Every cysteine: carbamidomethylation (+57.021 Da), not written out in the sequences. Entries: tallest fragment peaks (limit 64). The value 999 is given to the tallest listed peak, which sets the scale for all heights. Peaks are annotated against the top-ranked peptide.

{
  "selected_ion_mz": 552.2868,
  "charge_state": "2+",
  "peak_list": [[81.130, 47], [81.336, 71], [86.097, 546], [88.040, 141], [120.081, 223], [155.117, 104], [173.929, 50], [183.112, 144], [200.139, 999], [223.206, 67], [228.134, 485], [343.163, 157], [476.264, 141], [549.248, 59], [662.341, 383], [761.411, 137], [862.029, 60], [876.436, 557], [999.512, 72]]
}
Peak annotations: 476.264 [y4], 662.341 [y5], 761.411 [y6], 876.436 [y7], 228.134 [b2], 343.163 [b3], 200.139 [a2], 86.097 [Imm-L/I], 88.040 [Imm-D]
Best hit: NLDVWLMGR
ID confidence: 99%
Lower-ranked matches: none
Elemental formula: C49H78N14O13S
Calculated mass: 1102.5593 Da
Precursor mass error: -0.3 ppm
Bond coverage: 4 of 8
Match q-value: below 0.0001
Source protein: Cobyrinate a,c-diamide synthase (cbiA, A0A060HGA2)
Measured neutral mass: 1102.559 Da
Order taken from the database: N1-L2, L6-R9

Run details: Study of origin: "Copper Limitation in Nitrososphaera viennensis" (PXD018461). This sample is of Nitrososphaera viennensis EN76 origin. Experimental condition: strain: EN76; material: cells; treatment: copper limitation (TETA chelator); time: 13 days; extract: TRIzol protein extract. enzyme=trypsin. Analysis was carried out on Q Exactive Plus. Processing: isotope clusters collapsed and converted to charge 1; other peaks left as measured.